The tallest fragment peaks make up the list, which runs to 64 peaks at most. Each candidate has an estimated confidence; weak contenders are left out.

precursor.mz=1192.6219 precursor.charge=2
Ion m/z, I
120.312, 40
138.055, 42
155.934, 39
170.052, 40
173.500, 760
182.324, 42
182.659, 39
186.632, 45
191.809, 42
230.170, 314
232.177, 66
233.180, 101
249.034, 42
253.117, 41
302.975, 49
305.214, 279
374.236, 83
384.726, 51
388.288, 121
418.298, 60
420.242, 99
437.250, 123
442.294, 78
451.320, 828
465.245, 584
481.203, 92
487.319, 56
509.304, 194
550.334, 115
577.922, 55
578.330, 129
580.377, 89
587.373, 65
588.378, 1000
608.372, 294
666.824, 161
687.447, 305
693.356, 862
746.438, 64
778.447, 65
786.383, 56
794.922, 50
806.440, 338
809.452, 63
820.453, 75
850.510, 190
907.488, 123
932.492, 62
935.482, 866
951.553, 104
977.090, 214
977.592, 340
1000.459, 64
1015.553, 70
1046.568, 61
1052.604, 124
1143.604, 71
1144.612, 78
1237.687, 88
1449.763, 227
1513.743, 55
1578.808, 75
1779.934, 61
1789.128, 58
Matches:
* [TMTpro]-C[Carbamidomethyl]IDLEPDNATTYVHK[TMTpro] (99%)
Modifications: a TMTpro tag on the N-terminus, carbamidomethylation on C1 and a TMTpro tag on K15
Chemical formula: C92[13C]14H168N22[15N]4O33S
Calculated mass: 2383.2339 Da
Matched intensity: 58%
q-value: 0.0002
Protein: Mitochondrial import receptor subunit TOM70 (Tomm70, Q75Q39)
Taxon: Rattus norvegicus
Neutral mass: 2383.229 Da
Order taken from the database: P6-D7, N8-A9
Assignments:
mz,ion
305.214,tag ion
437.250,a1
451.320,y1
465.245,b1
550.334,a2
578.330,b2
588.378,y2
687.447,y3
693.356,b3
778.447,a4
806.440,b4
850.510,y4
907.488,a5
935.482,b5
951.553,y5
1052.604,y6
1237.687,y8
1449.763,y10
1578.808,y11

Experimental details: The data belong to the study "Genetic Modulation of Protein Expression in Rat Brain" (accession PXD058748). The sample analysed here came from Rattus norvegicus. Conditions of this sample: material: whole brain. Digested with trypsin. The instrument in this experiment was Orbitrap Fusion; ions were fragmented by HCD.